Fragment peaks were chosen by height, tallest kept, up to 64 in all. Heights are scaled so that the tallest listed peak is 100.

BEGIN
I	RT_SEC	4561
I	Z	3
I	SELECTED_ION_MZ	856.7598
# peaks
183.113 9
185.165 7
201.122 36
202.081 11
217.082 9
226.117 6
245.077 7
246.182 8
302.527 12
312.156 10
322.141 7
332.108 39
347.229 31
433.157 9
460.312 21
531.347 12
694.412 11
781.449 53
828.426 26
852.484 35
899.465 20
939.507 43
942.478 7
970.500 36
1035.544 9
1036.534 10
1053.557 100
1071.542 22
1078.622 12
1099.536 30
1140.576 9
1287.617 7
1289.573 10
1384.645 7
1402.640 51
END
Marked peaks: 183.11 -> b2-H2O | 201.12 -> b2 | 202.08 -> internal NS | 217.08 -> internal SE | 245.08 -> internal ED | 246.18 -> y2 | 312.16 -> b3-H2O | 322.14 -> internal ASY | 332.11 -> internal SED | 347.23 -> y3 | 433.16 -> internal TSED | 460.31 -> y4 | 531.35 -> y5 | 694.41 -> y6 | 781.45 -> y7 | 828.43 -> b7 | 852.48 -> y8 | 899.47 -> b8 | 939.51 -> y9 | 970.50 -> b9 | 1035.54 -> y10-H2O | 1036.53 -> y10-NH3 | 1053.56 -> y10 | 1071.54 -> b10 | 1140.58 -> b11-H2O | 1287.62 -> b12 | 1384.65 -> b13-H2O | 1402.64 -> b13
Putative peptide: ISELTHFAATSEDINSASYALTVK, probability 90%
Calculated monoisotopic mass: 2567.2755 Da; Mass error: -7.0 ppm; Matched intensity: 88%; Backbone bonds with an ion: 16 of 23; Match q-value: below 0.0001; Measured neutral mass: 2567.258 Da; Residues the ladder does not order: I1-S2, E3-F7, S11-E12, V23-K24

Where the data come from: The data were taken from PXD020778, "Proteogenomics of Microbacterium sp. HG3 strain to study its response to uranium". The sample originates from Microbacterium sp. The sample: strain: HG3. Digestion of the proteins employed trypsin. The mass spectrometer used for acquisition was Q Exactive HF.